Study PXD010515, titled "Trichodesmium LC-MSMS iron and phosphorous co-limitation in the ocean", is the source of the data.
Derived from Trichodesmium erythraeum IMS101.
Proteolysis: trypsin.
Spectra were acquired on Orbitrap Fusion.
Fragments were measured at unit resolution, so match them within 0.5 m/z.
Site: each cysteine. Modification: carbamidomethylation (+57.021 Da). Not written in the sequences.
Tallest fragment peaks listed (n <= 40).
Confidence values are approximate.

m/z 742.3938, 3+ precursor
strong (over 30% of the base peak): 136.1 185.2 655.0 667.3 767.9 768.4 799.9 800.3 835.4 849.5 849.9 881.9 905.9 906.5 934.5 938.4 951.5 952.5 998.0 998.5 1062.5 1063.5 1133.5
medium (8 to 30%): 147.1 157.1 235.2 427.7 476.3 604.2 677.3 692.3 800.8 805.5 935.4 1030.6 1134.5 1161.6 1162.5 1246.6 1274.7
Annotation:
- immonium Y, 136.1
- y1, 147.1
- y7^2, 427.7
- y8^2, 476.3
- y5, 604.2
- b6, 677.3
- b8, 835.4
- b9, 934.5
- b9 isotope, 935.4
- y8, 951.5
- y8 isotope, 952.5
- b10, 1062.5
- b10 isotope, 1063.5
- b11, 1161.6
- b12, 1274.7
Assignment: RGDYQGGTVQVIPHITNEIK, probability 0.90
Chemical formula: C97H157N29O31
Precursor error: -0.2 ppm
Explained intensity: 40%
Bonds covered: 9 of 19
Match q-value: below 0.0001
From protein: CTP synthase (pyrG, Q110M9)
Organism: Trichodesmium erythraeum
Order taken from the database: R1-G6, G7-T8, H14-I15, T16-I19